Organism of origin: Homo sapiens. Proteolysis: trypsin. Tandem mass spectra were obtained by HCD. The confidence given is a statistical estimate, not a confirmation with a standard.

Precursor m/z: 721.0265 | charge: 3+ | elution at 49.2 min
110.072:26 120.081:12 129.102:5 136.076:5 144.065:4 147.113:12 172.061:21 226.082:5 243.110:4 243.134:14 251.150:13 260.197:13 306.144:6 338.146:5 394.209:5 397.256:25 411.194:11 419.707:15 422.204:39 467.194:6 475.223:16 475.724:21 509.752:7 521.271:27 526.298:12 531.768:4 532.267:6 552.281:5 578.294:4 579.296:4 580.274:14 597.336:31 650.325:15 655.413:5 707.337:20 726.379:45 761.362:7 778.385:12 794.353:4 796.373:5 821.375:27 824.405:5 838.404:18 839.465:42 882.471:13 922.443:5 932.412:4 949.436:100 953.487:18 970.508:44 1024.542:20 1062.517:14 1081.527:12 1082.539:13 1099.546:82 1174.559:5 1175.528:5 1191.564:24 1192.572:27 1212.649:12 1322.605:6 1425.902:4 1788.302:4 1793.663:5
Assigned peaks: y1 +K (147.113), y2 +L (260.197), y3 +H (397.256), y4 +E (526.298), y5 +A (597.336), y6 +E (726.379), y7 +L (839.465), y8 +M (970.508), y9 +E (1099.546), b1 +[Acetyl]-E (172.061), b3 +LH (422.204), b4 +V (521.271), b5 +G (578.294), b6 +E (707.337), b7 +N (821.375), b7++ (411.194), b8 +Q (949.436), b8++ (475.223), b9 +I (1062.517), b9++ (531.768), b10 +E (1191.564), b11 +M (1322.605), y1-H2O (129.102), y9-H2O (1081.527), b8-NH3 (932.412), a1 (144.065), a3 (394.209), int(NQ) (243.110), int(IE) (243.134), int(LH) (251.150), int(AEH) (338.146), imm. H (110.072), b9++ isotope (532.267), y9-H2O isotope (1082.539), b10 isotope (1192.572)
First choice: [Acetyl]-ELHVGENQIEMLEAEHLK 99%
Modifications: acetylation on the N-terminus
Molecular formula: C93H149N25O32S
Monoisotopic mass: 2160.0521 Da
Share of listed intensity explained: 74%
Backbone bonds with an ion: 16 of 17
Protein match: Leucine-rich repeat-containing protein 40 (LRRC40, Q9H9A6)
Residues: 269-286
Measured neutral mass: 2160.058 Da
Residues whose order the peaks leave open: L2-H3